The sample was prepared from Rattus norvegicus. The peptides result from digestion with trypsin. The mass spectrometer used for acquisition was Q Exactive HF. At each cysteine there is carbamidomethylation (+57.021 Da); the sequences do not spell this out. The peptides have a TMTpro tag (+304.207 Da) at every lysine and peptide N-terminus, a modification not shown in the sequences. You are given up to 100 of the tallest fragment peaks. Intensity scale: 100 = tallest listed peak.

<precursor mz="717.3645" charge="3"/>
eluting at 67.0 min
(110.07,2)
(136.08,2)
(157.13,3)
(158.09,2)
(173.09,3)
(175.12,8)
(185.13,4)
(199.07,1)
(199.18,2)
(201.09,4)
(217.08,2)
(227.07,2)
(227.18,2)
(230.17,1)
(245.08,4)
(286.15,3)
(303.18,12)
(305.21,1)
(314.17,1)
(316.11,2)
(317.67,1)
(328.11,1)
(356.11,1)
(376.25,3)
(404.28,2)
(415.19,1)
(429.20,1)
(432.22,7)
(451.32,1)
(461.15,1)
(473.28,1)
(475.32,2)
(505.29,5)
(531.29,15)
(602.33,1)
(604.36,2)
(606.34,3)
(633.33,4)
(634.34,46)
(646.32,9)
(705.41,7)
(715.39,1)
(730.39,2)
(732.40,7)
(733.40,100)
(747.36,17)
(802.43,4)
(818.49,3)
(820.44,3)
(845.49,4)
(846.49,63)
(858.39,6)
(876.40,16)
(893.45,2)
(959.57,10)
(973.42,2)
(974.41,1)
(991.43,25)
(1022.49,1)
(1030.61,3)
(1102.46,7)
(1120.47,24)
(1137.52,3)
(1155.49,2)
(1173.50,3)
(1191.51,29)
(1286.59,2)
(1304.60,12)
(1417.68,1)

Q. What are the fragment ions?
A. internal LA-CO (157.13), y1-NH3 (158.09), internal AE-CO (173.09), y1 (175.12), internal LA (185.13), internal TD-H2O (199.07), internal IL-CO (199.18), internal AE (201.09), internal TD (217.08), internal ED-H2O (227.07), internal IL (227.18), internal ED (245.08), y2-NH3 (286.15), y2 (303.18), whole tag (305.21), internal LAE (314.17), internal AED (316.11), b1 (376.25), y3-NH3 (415.19), internal LAED (429.20), y3 (432.22), internal DETD (461.15), b2 (505.29), y4 (531.29), a3 (606.34), b3 (634.34), y5 (646.32), a4 (705.41), b4-H2O (715.39), b4 (733.40), y6 (747.36), a5 (818.49), b5 (846.49), y7-H2O (858.39), y7 (876.40), b6 (959.57), y8-H2O (973.42), y8-NH3 (974.41), y8 (991.43), b7 (1030.61), y9-H2O (1102.46), y9 (1120.47), y10-H2O (1173.50), y10 (1191.51), y11-H2O (1286.59), y11 (1304.60), y12 (1417.68)

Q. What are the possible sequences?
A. AEEVILAEDETDVEQR (almost certain)

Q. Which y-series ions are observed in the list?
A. y1, y2, y3, y4, y5, y6, y7, y8, y9, y10, y11 and y12.